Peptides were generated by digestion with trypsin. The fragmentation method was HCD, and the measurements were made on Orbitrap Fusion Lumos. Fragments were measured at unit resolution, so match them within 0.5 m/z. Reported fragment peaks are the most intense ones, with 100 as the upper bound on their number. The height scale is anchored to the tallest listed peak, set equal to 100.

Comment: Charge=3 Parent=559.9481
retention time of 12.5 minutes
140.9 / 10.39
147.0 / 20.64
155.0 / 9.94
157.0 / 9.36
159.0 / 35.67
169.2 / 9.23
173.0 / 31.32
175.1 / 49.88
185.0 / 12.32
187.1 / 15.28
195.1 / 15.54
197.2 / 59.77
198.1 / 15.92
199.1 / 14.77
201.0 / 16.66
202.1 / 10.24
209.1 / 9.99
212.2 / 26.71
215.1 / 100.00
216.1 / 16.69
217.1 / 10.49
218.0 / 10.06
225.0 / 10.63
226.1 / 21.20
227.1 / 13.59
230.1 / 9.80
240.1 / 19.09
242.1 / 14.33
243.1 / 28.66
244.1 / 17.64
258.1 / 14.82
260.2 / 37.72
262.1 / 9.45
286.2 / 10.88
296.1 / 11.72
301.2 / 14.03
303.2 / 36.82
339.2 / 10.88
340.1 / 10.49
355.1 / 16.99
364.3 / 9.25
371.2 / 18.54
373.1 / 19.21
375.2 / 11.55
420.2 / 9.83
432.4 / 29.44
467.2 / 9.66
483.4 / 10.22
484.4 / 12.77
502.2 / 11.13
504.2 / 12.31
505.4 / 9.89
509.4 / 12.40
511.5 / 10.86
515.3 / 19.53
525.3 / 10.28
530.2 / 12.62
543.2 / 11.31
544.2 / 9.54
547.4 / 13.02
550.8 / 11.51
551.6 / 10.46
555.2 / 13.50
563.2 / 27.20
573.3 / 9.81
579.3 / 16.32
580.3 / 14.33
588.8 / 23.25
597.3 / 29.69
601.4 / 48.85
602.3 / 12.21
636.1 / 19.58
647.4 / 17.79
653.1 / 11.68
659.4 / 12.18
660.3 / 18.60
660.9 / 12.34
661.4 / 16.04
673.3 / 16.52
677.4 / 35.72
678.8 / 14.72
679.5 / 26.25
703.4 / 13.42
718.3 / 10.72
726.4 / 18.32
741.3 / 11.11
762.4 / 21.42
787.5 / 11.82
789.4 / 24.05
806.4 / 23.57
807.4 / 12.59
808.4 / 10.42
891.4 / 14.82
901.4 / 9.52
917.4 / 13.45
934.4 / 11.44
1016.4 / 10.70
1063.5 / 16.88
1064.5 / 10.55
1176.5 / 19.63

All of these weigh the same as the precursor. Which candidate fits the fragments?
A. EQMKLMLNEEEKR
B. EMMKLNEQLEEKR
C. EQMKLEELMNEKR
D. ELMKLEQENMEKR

Choice D (ELMKLEQENMEKR). Matched b and y ions per candidate: 6 for A, 7 for B, 7 for C and 17 for D.

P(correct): 99%
Assigned peaks:
175.1  y1
215.1  a2
243.1  b2
286.2  y2-NH3
303.2  y2
432.4  y3
502.2  b4
563.2  y4
588.8  y9(2+)
597.3  b5-H2O
659.4  y5-H2O
660.3  y5-NH3
677.4  y5
718.3  y11(2+)
726.4  b6-H2O
806.4  y6
807.4  y6 isotope
934.4  y7
1063.5  y8
1064.5  y8 isotope
1176.5  y9